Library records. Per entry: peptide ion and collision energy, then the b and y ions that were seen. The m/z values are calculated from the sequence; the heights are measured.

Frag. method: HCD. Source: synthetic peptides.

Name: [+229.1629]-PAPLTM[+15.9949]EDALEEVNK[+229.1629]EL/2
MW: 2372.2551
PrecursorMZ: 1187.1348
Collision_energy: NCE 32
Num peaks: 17
398.260 100 b2
495.313 4 b3
608.397 16 b4
618.402 11 y3
709.445 13 b5
732.445 23 y4
831.514 18 y5
960.556 14 y6
985.523 4 b7
988.508 6 y15^2+
1057.066 13 b15^2+
1089.599 41 y7
1100.550 16 b8
1121.588 23 b16^2+
1202.683 7 y8
1273.720 27 y9
1388.747 5 y10

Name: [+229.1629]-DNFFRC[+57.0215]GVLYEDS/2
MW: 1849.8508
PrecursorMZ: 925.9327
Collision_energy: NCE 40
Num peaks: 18
106.050 18 y1
221.077 16 y2
345.197 100 b1
459.240 52 b2
535.258 8 b6^2+
563.769 49 b7^2+
606.308 93 b3
613.303 72 b8^2+
669.845 44 b9^2+
751.377 19 b10^2+
753.377 64 b4
815.898 13 b11^2+
873.411 25 b12^2+
1098.488 7 y9
1126.530 8 b7
1225.599 8 b8
1392.625 5 y11
1506.668 21 y12

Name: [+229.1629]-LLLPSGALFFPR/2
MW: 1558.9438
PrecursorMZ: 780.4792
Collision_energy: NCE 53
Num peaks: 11
175.119 25 y1
272.172 18 y2
343.254 100 b1
419.240 2 y3
456.338 41 b2
566.309 1 y4
569.422 25 b3
753.507 2 b5
810.529 5 b6
881.566 3 b7
991.536 2 y9

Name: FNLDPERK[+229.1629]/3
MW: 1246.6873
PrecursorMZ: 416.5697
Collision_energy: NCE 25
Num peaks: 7
262.119 17 b2
266.692 3 y2^2+
376.276 4 y1
379.740 100 y4^2+
437.253 20 y5^2+
493.795 69 y6^2+
550.817 73 y7^2+

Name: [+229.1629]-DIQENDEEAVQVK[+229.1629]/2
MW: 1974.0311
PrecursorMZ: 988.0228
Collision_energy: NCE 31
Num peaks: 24
345.197 46 b1
376.276 100 y1
458.281 34 b2
475.344 44 y2
586.340 42 b3
603.403 74 y3
702.471 29 y4
715.382 37 b4
773.508 40 y5
829.425 18 b5
902.551 24 y6
944.452 81 b6
1031.593 58 y7
1073.495 26 b7
1146.620 18 y8
1202.537 35 b8
1260.663 31 y9
1273.575 42 b9
1372.643 59 b10
1389.706 26 y10
1500.702 40 b11
1517.765 25 y11
1599.770 34 b12
1630.849 16 y12

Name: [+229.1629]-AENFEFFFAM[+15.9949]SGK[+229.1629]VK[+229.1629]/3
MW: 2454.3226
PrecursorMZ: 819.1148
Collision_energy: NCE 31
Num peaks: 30
301.207 8 b1
376.276 21 y1
416.805 3 y3^2+
430.250 12 b2
445.315 13 y4^2+
475.344 10 y2
488.831 13 y5^2+
544.293 7 b3
562.349 6 y6^2+
597.868 9 y7^2+
671.402 8 y8^2+
691.361 7 b4
744.936 6 y9^2+
818.470 100 y10^2+
820.404 20 b5
832.602 3 y3
882.992 4 y11^2+
889.624 9 y4
956.526 3 y12^2+
967.472 22 b6
976.656 12 y5
991.000 8 b13^2+
1013.547 7 y13^2+
1040.534 11 b14^2+
1078.069 5 y14^2+
1114.541 20 b7
1123.691 5 y6
1194.728 5 y7
1261.609 8 b8
1332.646 8 b9

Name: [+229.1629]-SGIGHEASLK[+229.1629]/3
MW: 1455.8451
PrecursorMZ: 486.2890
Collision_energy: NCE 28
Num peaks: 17
341.198 60 b5^2+
376.276 32 y1
388.739 1 y5^2+
405.719 100 b6^2+
441.238 50 b7^2+
457.269 4 y6^2+
484.754 22 b8^2+
485.780 4 y7^2+
487.308 6 b3
489.360 20 y2
541.296 2 b9^2+
544.329 34 b4
570.832 1 y9^2+
576.392 48 y3
647.429 51 y4
681.388 11 b5
776.472 19 y5